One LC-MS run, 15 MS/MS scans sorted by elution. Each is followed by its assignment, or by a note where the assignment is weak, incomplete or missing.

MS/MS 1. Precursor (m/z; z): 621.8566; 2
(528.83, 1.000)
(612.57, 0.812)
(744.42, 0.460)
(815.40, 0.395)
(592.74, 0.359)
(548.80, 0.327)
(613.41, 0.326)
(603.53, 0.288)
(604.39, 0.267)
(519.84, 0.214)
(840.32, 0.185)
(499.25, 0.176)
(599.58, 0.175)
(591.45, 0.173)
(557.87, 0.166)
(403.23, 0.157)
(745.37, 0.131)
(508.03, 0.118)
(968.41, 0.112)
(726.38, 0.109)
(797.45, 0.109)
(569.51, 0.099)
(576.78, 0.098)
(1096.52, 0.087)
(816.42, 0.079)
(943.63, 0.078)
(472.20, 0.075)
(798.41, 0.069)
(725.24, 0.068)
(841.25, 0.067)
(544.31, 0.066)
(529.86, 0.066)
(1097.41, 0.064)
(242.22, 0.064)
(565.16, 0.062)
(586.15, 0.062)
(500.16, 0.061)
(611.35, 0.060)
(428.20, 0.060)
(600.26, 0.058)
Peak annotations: 428.20 (b4), 472.20 (y9^2), 544.31 (y5), 548.80 (b11^2), 612.57 (p-H2O^2), 797.45 (y8-H2O), 815.40 (y8), 816.42 (y8 iso1), 943.63 (y9), 968.41 (b10), 1096.52 (b11), 1097.41 (b11 iso1)
Match: EAVKTLGGDPKK
Posterior probability: 0.95
PTMs: none
Theoretical neutral mass: 1241.6980 Da
Share of listed intensity explained: 31%
Species: Mus musculus

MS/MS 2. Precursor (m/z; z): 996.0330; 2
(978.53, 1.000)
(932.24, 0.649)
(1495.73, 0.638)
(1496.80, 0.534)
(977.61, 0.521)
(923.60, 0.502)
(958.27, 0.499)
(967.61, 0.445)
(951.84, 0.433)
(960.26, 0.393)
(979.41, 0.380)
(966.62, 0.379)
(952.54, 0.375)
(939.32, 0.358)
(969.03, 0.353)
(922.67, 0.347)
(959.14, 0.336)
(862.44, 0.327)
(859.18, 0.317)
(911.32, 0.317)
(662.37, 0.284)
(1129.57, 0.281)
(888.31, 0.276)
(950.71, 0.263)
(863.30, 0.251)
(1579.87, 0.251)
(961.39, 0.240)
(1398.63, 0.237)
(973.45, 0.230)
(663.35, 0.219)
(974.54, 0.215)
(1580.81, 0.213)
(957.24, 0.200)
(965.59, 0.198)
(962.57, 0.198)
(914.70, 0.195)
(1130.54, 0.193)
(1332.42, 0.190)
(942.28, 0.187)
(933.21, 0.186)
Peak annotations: 662.37 (y5), 859.18 (b16^2), 862.44 (y7), 911.32 (y16^2), 1129.57 (b11), 1130.54 (b11 iso1), 1398.63 (y12), 1495.73 (y13), 1496.80 (y13 iso1), 1579.87 (b15), 1580.81 (b15 iso1)
Match: VASTHPQSAHISIHIHQK
Posterior probability: 0.90
PTMs: none
Theoretical neutral mass: 1990.0497 Da
Share of listed intensity explained: 26%
Species: Mus musculus

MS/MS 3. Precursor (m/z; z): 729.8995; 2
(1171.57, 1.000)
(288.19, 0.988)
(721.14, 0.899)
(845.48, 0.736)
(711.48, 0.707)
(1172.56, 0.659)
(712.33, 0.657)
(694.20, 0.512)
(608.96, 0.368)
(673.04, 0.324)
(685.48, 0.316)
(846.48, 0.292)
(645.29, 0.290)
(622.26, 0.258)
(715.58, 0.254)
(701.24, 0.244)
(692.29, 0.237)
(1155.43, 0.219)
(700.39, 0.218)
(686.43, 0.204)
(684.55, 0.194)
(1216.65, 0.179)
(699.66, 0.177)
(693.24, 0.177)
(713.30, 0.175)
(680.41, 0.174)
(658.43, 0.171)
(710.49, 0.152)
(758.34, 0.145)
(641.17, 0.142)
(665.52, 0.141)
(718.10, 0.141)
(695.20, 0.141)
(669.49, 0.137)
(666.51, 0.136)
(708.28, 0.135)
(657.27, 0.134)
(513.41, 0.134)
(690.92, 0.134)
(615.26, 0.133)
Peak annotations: 288.19 (y2), 608.96 (y10^2), 645.29 (y5), 701.24 (b6), 721.14 (p-H2O^2), 758.34 (y6), 845.48 (y7), 846.48 (y7 iso1), 1171.57 (b10), 1172.56 (b10 iso1), 1216.65 (y10)
Match: LEENKSLKNDLR
Posterior probability: 0.99
PTMs: none
Theoretical neutral mass: 1457.7838 Da
Share of listed intensity explained: 47%
Species: Mus musculus

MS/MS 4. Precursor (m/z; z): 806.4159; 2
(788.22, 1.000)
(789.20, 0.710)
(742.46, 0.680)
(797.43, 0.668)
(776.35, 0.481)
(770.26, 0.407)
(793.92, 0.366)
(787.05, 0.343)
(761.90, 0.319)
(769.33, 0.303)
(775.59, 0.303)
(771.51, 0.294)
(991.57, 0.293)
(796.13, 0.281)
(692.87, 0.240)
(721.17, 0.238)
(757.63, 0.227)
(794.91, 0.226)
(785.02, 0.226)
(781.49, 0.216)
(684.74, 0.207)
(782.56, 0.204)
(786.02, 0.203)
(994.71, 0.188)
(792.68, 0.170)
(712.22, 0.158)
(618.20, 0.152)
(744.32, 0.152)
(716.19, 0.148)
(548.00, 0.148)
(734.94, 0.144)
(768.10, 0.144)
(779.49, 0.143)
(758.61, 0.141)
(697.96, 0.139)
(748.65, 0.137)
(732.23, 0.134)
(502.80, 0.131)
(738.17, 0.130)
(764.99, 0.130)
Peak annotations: 732.23 (b6-H2O), 742.46 (y13^2), 797.43 (p-H2O^2), 991.57 (y9)
Match: KDTYLENEKLSSGK
Posterior probability: 0.90
PTMs: none
Theoretical neutral mass: 1610.8152 Da
Share of listed intensity explained: 16%
Species: Mus musculus

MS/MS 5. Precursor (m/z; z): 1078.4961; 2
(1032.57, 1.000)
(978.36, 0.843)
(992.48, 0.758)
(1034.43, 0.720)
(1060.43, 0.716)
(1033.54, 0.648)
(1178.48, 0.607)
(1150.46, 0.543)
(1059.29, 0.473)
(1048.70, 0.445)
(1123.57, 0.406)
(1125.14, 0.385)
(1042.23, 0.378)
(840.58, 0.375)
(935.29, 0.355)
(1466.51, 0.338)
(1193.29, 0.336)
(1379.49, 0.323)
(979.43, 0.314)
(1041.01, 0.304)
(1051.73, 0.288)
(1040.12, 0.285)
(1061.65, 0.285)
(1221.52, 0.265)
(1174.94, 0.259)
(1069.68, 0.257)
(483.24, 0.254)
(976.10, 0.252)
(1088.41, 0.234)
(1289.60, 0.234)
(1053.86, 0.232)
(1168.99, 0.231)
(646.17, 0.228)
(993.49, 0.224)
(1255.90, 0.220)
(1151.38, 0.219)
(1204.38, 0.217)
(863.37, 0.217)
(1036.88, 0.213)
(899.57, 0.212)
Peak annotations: 483.24 (y4), 646.17 (y5), 935.29 (b9), 978.36 (y8), 979.43 (y8 iso1), 1069.68 (p-H2O^2), 1150.46 (y10), 1151.38 (y10 iso1), 1178.48 (b12), 1204.38 (y11-NH3), 1221.52 (y11), 1379.49 (y13), 1466.51 (y14)
Match: LKVEGYSGTAGDSMNYHNGR
Posterior probability: 0.90
PTMs: none
Theoretical neutral mass: 2154.9753 Da
Share of listed intensity explained: 32%
Species: Mus musculus

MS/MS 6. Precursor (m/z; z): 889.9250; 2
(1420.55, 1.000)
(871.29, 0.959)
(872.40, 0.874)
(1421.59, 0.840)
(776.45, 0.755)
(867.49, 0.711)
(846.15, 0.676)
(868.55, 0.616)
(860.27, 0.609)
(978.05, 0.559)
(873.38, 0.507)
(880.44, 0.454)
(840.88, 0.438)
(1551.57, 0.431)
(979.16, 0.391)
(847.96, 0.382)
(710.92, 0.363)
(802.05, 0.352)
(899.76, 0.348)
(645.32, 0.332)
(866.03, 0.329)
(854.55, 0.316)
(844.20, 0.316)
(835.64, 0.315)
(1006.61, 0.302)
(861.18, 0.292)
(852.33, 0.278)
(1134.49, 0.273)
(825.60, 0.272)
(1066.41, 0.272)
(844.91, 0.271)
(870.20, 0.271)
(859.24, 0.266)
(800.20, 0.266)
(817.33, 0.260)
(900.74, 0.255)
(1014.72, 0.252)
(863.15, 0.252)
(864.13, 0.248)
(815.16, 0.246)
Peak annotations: 645.32 (y5), 710.92 (y11^2), 776.45 (y12^2), 1066.41 (y8), 1134.49 (b9), 1420.55 (y11), 1421.59 (y11 iso1), 1551.57 (y12)
Match: VKMPEQEYEFPEPR
Posterior probability: 0.90
PTMs: none
Theoretical neutral mass: 1777.8345 Da
Share of listed intensity explained: 25%
Species: Mus musculus

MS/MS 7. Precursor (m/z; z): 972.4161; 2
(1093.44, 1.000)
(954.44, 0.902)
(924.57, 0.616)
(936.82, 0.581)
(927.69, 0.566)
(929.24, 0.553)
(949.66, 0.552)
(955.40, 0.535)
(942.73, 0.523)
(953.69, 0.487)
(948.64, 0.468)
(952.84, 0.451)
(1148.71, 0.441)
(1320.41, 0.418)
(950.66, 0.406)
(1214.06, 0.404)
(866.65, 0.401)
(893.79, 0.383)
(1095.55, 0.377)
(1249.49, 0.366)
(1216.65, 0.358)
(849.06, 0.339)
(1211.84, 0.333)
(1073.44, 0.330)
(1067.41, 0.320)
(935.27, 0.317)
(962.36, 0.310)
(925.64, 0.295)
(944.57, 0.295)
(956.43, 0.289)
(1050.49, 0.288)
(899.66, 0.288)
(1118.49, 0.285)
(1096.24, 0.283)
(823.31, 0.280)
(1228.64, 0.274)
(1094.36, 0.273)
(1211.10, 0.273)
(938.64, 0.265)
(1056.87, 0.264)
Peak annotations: 938.64 (b9), 1093.44 (y9), 1094.36 (y9 iso1), 1249.49 (y11), 1320.41 (y12)
Match: TPYFDAGVSC[Carbamidomethyl]ADQEMPR
Posterior probability: 0.90
PTMs: carbamidomethylation on C10
Theoretical neutral mass: 1942.8189 Da
Share of listed intensity explained: 14%
Species: Mus musculus

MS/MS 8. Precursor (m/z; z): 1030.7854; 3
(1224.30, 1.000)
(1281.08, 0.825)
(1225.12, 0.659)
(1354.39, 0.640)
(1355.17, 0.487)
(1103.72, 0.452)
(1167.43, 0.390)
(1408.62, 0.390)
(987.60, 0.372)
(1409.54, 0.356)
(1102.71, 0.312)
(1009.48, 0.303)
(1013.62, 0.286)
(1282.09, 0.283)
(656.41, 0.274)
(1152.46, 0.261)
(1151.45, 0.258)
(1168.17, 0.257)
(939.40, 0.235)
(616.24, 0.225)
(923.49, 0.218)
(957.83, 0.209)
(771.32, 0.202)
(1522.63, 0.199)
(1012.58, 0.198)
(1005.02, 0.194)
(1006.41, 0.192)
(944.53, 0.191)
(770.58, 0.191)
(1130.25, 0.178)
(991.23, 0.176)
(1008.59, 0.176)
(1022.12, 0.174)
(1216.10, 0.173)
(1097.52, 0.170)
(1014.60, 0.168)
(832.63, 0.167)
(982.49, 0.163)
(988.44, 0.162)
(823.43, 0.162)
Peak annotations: 616.24 (a5), 656.41 (y11^2), 771.32 (y13^2), 939.40 (y8), 987.60 (y17^2), 1102.71 (y19^2), 1151.45 (y10), 1167.43 (y20^2), 1224.30 (y21^2), 1354.39 (y23^2), 1408.62 (b24^2)
Match: YGYFLNEETSSC[Carbamidomethyl]VTQC[Carbamidomethyl]PDGSYEDIKK
Posterior probability: 0.90
PTMs: carbamidomethylation on C12 and carbamidomethylation on C16
Theoretical neutral mass: 3089.3270 Da
Share of listed intensity explained: 36%
Species: Mus musculus

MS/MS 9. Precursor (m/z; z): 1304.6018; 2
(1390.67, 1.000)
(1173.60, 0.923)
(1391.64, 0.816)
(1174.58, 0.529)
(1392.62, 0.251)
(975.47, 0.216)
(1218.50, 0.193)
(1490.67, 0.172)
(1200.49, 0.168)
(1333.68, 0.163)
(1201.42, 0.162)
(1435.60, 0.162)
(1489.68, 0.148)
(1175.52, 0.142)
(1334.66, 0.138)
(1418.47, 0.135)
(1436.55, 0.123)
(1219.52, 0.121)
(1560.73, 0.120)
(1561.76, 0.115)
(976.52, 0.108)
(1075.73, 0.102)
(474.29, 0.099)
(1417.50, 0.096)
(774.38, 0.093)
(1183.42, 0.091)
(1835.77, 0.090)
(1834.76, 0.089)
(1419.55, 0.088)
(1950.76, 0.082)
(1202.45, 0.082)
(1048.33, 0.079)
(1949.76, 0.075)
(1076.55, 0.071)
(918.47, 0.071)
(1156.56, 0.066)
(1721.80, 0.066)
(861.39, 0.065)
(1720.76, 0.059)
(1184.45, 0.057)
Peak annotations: 774.38 (a11), 861.39 (a12), 918.47 (a13), 1200.49 (b17-H2O), 1218.50 (b17), 1219.52 (b17 iso1), 1333.68 (y16), 1334.66 (y16 iso1), 1390.67 (y17), 1391.64 (y17 iso1), 1490.67 (b21)
Match: AAGAM[Oxidation]AGAAGGSGAGGSGGASGSGPSGLGSGSKK
Posterior probability: 0.60

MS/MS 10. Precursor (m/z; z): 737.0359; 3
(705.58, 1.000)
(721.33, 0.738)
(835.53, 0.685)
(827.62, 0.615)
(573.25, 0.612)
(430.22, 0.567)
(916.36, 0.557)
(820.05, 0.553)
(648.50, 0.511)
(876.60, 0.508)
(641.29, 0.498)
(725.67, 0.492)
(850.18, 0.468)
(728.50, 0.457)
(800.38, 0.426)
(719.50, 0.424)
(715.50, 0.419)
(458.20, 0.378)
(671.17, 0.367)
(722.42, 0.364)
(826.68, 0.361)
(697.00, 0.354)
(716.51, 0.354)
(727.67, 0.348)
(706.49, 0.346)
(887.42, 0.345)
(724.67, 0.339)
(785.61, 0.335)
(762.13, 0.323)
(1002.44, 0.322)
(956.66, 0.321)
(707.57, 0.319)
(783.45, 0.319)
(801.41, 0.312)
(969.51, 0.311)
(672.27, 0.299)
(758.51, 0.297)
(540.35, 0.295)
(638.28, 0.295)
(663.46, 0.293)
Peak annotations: 540.35 (b5), 705.58 (y13^2), 721.33 (y6), 722.42 (y6 iso1), 762.13 (y14^2), 800.38 (b7), 835.53 (y15^2), 887.42 (b8), 1002.44 (b9)
Match: LNNVVFLSDTGTNINC[Carbamidomethyl]QATK
Posterior probability: 0.90
PTMs: carbamidomethylation on C16
Theoretical neutral mass: 2208.0845 Da
Share of listed intensity explained: 26%
Species: Mus musculus

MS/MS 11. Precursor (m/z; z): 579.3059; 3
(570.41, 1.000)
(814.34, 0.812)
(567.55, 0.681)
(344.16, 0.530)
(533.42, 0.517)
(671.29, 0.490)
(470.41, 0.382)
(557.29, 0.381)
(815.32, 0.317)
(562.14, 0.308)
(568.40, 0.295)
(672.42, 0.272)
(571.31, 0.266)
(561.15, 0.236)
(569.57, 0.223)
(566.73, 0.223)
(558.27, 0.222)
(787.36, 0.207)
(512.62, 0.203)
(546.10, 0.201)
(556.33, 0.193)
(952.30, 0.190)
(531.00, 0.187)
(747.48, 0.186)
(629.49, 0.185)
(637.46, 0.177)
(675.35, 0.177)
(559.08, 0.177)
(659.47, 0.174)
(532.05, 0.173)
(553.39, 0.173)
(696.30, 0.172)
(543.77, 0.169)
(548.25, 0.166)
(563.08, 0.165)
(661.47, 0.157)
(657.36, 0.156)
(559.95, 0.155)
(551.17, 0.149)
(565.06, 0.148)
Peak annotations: 533.42 (b9^2), 570.41 (y5), 571.31 (y5 iso1), 671.29 (y6), 672.42 (y6 iso1), 675.35 (b6), 952.30 (b8)
Match: C[Carbamidomethyl]NSVLTYNLTPVVQK
Posterior probability: 0.90
PTMs: carbamidomethylation on C1
Theoretical neutral mass: 1734.8975 Da
Share of listed intensity explained: 26%
Species: Mus musculus

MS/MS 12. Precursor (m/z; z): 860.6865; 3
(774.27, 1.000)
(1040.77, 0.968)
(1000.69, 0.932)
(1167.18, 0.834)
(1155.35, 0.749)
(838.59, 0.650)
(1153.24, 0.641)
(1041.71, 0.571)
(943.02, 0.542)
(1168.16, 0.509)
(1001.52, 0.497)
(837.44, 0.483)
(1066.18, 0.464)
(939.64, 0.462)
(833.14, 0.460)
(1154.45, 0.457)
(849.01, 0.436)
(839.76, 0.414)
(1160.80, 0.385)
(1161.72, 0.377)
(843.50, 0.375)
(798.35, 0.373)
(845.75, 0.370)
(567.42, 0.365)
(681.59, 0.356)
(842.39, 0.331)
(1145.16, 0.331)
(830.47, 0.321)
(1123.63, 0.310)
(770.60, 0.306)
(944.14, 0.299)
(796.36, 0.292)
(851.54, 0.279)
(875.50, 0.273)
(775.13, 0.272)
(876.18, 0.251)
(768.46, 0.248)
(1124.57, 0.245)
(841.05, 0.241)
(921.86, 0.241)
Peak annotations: 796.36 (y6), 833.14 (y13^2), 943.02 (y15^2), 1000.69 (y16^2), 1066.18 (y17^2), 1123.63 (y18^2), 1167.18 (y19^2)
Match: C[Carbamidomethyl]SSDMDGYC[Carbamidomethyl]LHGQC[Carbamidomethyl]IYLVDMR
Posterior probability: 0.90
PTMs: carbamidomethylation on C1, carbamidomethylation on C9 and carbamidomethylation on C14
Theoretical neutral mass: 2579.0372 Da
Share of listed intensity explained: 21%
Species: Mus musculus

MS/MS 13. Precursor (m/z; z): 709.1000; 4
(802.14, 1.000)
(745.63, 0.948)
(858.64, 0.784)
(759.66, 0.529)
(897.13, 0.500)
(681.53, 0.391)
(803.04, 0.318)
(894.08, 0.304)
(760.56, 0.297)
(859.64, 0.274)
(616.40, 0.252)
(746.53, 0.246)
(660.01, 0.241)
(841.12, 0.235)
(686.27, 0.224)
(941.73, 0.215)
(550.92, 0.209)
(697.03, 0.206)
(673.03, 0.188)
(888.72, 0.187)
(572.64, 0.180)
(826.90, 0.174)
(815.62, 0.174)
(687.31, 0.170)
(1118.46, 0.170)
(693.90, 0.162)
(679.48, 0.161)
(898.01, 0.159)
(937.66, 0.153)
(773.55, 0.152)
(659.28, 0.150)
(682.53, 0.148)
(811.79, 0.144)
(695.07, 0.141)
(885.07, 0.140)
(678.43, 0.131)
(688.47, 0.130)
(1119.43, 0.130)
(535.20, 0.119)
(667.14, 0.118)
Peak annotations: 535.20 (y14^3), 673.03 (b13^2), 681.53 (y12^2), 686.27 (b7), 745.63 (y13^2), 773.55 (y21^3), 802.14 (y14^2), 826.90 (y22^3), 858.64 (y15^2), 888.72 (y24^3), 894.08 (y16^2), 937.66 (y17^2), 1118.46 (b11), 1119.43 (b11 iso1)
Match: AVNAC[Carbamidomethyl]GINC[Carbamidomethyl]SALLQDDITAAIQC[Carbamidomethyl]AKR
Posterior probability: 0.90
PTMs: carbamidomethylation on C5, carbamidomethylation on C9 and carbamidomethylation on C23
Theoretical neutral mass: 2832.3681 Da
Share of listed intensity explained: 47%
Species: Mus musculus

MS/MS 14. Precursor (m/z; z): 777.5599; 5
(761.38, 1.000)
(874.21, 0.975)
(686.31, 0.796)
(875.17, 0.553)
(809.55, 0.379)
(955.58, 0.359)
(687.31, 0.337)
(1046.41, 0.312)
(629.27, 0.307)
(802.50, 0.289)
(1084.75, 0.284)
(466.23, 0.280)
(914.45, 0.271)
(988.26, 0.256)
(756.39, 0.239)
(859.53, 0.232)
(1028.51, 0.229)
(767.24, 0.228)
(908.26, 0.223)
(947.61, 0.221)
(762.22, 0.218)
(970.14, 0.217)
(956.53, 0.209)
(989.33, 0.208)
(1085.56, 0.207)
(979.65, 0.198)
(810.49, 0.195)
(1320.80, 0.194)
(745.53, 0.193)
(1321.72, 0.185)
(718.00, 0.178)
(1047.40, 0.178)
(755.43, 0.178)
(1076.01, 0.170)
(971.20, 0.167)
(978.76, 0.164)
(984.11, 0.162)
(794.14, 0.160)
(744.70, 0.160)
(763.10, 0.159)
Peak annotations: 466.23 (y3), 629.27 (y4), 686.31 (y5), 687.31 (y5 iso1), 802.50 (y14^2), 809.55 (b14^2), 874.21 (b15^2 or y7), 955.58 (b16^2), 984.11 (b17^2), 988.26 (y18^2), 1028.51 (y9-H2O), 1046.41 (y9), 1047.40 (y9 iso1), 1084.75 (b19^2), 1320.80 (b23^2)
Match: TPEELSAIKQVYEEEYGSNLEDDVVGDTSGYYQR
Posterior probability: 0.90
PTMs: none
Theoretical neutral mass: 3882.7596 Da
Share of listed intensity explained: 47%
Species: Mus musculus

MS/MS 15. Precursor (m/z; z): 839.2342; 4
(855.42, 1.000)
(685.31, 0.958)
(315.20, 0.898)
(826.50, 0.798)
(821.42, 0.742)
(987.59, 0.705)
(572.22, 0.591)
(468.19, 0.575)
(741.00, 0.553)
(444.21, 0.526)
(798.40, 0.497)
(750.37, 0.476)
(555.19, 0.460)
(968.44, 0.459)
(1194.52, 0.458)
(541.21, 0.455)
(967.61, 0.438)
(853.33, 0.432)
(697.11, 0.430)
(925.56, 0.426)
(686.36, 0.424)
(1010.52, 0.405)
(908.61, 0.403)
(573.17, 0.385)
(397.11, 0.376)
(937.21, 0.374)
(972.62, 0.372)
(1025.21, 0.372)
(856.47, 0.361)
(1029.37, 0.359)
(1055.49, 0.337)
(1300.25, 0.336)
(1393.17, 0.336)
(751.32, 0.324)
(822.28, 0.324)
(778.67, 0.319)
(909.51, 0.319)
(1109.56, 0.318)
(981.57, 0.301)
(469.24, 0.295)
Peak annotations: 315.20 (y3), 397.11 (b4), 444.21 (y4), 468.19 (b5), 572.22 (y5), 685.31 (y6), 686.36 (y6 iso1), 798.40 (y7), 855.42 (y8), 856.47 (y8 iso1), 908.61 (b17^2), 937.21 (b18^2), 968.44 (y9), 1029.37 (b20^2), 1194.52 (b12)
Match: ALVIAPLFGIAQVVYFLGIAESLLGLLQEPQA
Posterior probability: 0.90
PTMs: none
Theoretical neutral mass: 3352.9050 Da
Share of listed intensity explained: 44%
Species: Mus musculus

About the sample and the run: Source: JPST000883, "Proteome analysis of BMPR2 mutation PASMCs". organism=Mus musculus. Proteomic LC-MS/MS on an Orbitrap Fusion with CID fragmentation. Experimental condition: material: pulmonary artery smooth muscle cells; genotype: BMPR2 mutant, PERK conditional knockout; treatment: hypoxia. Protein digestion was performed with trypsin. The instrument was Orbitrap Fusion ETD. Fragments were measured at unit resolution, so match them within 0.5 m/z.